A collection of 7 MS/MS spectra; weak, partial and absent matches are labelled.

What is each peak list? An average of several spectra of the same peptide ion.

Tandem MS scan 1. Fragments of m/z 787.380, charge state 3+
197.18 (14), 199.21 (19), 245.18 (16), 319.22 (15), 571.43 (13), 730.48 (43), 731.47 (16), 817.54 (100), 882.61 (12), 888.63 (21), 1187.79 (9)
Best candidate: FNGLDSTHDWASVLSLGEQQR (prob. 0.60)
Explained peaks: y6 730.48; y7 817.54; y11 1187.79; b3 319.22; b2-17 245.18; y6 13C 731.47

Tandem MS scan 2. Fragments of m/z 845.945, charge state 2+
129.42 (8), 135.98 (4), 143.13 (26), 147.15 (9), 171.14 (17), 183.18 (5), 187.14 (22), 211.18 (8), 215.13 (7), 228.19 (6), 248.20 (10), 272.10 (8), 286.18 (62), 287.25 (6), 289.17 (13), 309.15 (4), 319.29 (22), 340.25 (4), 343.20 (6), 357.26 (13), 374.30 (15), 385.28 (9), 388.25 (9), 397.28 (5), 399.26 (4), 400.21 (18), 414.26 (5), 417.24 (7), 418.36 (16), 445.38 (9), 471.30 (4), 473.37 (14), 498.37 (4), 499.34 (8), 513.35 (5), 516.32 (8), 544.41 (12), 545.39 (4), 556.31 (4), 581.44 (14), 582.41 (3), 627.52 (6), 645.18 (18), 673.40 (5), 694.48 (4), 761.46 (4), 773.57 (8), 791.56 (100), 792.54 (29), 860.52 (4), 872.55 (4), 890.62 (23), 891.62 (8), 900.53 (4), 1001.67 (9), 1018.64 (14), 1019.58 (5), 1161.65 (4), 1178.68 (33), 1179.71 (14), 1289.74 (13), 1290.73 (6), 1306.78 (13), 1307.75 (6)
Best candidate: GIDVQC[Carbamidomethyl]QVPLYVATK (prob. 0.99)
Explained peaks: y1 147.15; y2 248.20; y3 319.29; y4 418.36; y5 581.44; y6 694.48; y7 791.56; y8 890.62; y9 1018.64; y10 1178.68; y11 1306.78; b2 171.14; b3 286.18; b4 385.28; b5 513.35; b6 673.40; b8 900.53; y7-18 773.57; y9-17 1001.67; y10-17 1161.65; y11-17 1289.74; a2 143.13; a4 357.26; y5 13C 582.41; y7 13C 792.54; y8 13C 891.62; y9 13C 1019.58; y10 13C 1179.71; y11-17 13C 1290.73; y11 13C 1307.75

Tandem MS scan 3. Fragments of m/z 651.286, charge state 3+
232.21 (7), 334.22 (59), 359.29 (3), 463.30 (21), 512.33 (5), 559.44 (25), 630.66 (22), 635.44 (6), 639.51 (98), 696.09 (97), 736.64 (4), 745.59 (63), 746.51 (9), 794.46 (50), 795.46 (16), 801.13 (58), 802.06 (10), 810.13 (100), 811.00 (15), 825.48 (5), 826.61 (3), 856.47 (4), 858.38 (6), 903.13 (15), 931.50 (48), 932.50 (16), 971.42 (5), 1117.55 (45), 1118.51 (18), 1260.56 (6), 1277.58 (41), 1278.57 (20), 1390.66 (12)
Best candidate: FWEVIC[Carbamidomethyl]GEHC[Carbamidomethyl]VDSTGR (prob. 0.99)
Explained peaks: y2 232.21; y7 794.46; y8 931.50; y10 1117.55; y10^2+ 559.44; y11 1277.58; y11^2+ 639.51; y12 1390.66; y12^2+ 696.09; y13^2+ 745.59; y14^2+ 810.13; y15^2+ 903.13; b2 334.22; b3 463.30; y11-17 1260.56; y13-18^2+ 736.64; y11-18^2+ or y11-17^2+ 630.66; y7 13C 795.46; y8 13C 932.50; y10 13C 1118.51; y11 13C 1278.57

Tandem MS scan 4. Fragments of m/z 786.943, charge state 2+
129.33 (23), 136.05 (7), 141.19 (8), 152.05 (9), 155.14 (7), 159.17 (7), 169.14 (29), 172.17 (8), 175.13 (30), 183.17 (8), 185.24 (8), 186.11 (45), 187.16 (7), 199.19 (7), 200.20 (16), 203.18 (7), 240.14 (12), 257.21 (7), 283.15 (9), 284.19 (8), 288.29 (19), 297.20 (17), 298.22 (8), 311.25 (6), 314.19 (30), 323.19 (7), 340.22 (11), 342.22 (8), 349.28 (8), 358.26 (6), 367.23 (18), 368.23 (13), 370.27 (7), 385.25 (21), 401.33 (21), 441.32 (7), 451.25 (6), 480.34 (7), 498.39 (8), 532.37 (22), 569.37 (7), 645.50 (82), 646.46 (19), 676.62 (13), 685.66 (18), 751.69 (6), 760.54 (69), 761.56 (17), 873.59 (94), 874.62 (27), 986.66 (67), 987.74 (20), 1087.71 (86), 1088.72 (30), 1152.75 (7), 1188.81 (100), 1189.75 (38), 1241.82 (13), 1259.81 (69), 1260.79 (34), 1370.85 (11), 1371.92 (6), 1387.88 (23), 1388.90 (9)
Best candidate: GQQATTLLDLMIIR (prob. 0.99)
Explained peaks: y1 175.13; y2 288.29; y3 401.33; y4 532.37; y5 645.50; y6 760.54; y7 873.59; y8 986.66; y9 1087.71; y10 1188.81; y11 1259.81; y12 1387.88; b2 186.11; b3 314.19; b4 385.25; y11-18 1241.82; y12-18^2+ 685.66; b2-17 169.14; b3-17 297.20; b4-18 367.23; b6-18 569.37; y12-17 or a13 1370.85; y5 13C 646.46; y6 13C 761.56; y7 13C 874.62; y8 13C 987.74; y9 13C 1088.72; y10 13C 1189.75; y11 13C 1260.79; y12 13C 1388.90

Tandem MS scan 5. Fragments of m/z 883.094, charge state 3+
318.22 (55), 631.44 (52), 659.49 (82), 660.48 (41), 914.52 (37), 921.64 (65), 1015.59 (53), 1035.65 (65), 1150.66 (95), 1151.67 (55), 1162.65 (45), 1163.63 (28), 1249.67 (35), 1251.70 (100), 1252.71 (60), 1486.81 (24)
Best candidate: GPYQGKPDATFSFTDNDFLGIATGK (prob. 0.90)
Explained peaks: y7 659.49; y10 1035.65; y11 1150.66; y12 1251.70; b3 318.22; b6 631.44; b9 914.52; b10 1015.59; b11 1162.65; b12 1249.67; y9 or b17^2+ 921.64; y7 13C 660.48; y11 13C 1151.67; b11 13C 1163.63; y12 13C 1252.71

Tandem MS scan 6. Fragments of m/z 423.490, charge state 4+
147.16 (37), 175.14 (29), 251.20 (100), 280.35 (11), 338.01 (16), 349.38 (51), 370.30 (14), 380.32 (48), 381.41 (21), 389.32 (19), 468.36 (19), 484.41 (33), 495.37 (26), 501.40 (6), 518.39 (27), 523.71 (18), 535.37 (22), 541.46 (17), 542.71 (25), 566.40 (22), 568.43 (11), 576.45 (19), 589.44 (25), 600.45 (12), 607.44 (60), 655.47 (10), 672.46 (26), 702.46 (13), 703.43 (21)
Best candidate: GLNHLHSLDPPLIHK (prob. 0.90)
Explained peaks: y1 147.16; y5 607.44; b5 535.37; b6 672.46; b7^2+ 380.32; b10^2+ 542.71; y5-18 589.44; y9-18^2+ 501.40; b5-17 518.39; b6-17 655.47

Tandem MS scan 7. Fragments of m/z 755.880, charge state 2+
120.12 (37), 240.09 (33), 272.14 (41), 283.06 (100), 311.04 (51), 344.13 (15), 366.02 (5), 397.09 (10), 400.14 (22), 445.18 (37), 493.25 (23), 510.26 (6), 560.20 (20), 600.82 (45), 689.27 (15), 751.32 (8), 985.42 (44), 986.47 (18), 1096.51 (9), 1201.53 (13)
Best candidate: FYSQKPAEEIGGGK (prob. 0.90)
Explained peaks: y6 560.20; y7 689.27; y10 985.42; y10^2+ 493.25; y12^2+ 600.82; b2 311.04; b6 751.32; y11-17 1096.51; a2 283.06; y10 13C 986.47

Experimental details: Source species: Zea mays. The method of fragmentation was HCD. The fragment scans are low resolution (about ±0.5 m/z).